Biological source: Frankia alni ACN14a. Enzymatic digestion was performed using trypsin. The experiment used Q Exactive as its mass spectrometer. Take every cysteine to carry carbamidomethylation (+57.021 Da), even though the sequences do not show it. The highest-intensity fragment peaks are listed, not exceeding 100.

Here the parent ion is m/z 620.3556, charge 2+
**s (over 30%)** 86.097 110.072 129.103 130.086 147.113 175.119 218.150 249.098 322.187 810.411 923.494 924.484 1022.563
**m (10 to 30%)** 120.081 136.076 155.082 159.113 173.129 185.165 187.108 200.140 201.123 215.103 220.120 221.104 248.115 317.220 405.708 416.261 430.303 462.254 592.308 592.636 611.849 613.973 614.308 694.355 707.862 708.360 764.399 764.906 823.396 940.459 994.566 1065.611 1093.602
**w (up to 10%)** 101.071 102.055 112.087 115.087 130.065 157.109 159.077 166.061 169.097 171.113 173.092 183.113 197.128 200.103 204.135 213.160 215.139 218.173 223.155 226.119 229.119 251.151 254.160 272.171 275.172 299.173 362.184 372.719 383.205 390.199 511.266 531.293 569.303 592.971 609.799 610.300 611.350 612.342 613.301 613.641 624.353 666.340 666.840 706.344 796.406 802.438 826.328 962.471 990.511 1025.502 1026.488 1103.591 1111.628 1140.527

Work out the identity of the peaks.
147.113: y1 +K
218.150: y2 +A
317.220: y3 +V
430.303: y4 +L
254.160: b2 +RP
383.205: b3 +E
511.266: b4 +Q
624.353: b5 +L
810.411: b7 +AD
405.708: b7^2+
923.494: b8 +L
462.254: b8^2+
1022.563: b9 +V
1093.602: b10 +A
129.103: y1-H2O
130.086: y1-NH3
200.140: y2-H2O
201.123: y2-NH3
994.566: a9
1065.611: a10
611.350: precursor-H2O^2+
611.849: precursor-NH3^2+
171.113: int. VA
185.165: int. LV-CO
213.160: int. LV
229.119: int. DL
86.097: immonium L/I
101.071: immonium Q
102.055: immonium E
112.087: immonium R-NH3

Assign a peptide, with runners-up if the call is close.
1) RPEQLADLVAK	firm, 99%

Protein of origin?
Putatine short chain dehydrogenase/reductase (FRAAL5375, Q0REU7), residues 52 to 62.

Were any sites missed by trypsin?
None were missed.

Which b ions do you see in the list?
b2, b3, b4, b5, b7, b8, b9 and b10.